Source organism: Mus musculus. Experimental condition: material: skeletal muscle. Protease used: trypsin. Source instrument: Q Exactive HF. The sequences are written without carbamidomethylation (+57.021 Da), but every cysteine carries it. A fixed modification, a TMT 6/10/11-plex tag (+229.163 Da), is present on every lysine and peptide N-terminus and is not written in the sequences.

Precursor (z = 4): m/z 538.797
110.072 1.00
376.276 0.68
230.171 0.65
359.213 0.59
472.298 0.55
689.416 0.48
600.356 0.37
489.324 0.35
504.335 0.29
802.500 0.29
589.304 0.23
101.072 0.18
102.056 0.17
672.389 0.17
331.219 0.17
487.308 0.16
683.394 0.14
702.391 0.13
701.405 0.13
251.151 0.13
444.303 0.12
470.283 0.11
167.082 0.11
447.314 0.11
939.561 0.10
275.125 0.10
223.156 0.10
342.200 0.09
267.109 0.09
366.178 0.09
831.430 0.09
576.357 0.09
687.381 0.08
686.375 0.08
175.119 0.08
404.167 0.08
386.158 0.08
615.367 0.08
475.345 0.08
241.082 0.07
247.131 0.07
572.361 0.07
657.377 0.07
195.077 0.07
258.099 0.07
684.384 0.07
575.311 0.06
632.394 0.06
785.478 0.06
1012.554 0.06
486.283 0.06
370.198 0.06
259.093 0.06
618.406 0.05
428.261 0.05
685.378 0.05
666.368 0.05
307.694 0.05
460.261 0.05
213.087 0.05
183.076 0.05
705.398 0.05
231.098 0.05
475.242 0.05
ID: ELQTM(ox)VEHHLGQQK
Reliability: firm, 99%
Other contenders: -
PTMs: oxidation on M5
Share of listed intensity explained: 74%
Bond coverage: 10 of 13
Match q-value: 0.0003
Stretches of unproven order: M5-H8
Peak assignments: Q immonium = 101.072, E immonium = 102.056, H immonium = 110.072, HL-28 internal = 223.156, intact tag = 230.171, HH-28 internal = 247.131, HL internal = 251.151, EH internal = 267.109, HH internal = 275.125, a1 = 331.219, b1 = 359.213, VEH internal = 366.178, y1 = 376.276, EHH-18 internal = 386.158, EHH internal = 404.167, a2 = 444.303, y6^2 = 470.283, b2 = 472.298, y2-17 = 487.308, y2 = 504.335, a3 = 572.361, b3 = 600.356, y3-17 = 615.367, y3 = 632.394, y4-17 = 672.389, b4-18 = 683.394, b4-17 = 684.384, y4 = 689.416, b4 = 701.405, y5-17 = 785.478, y5 = 802.500, y6 = 939.561, b7-64 = 1012.554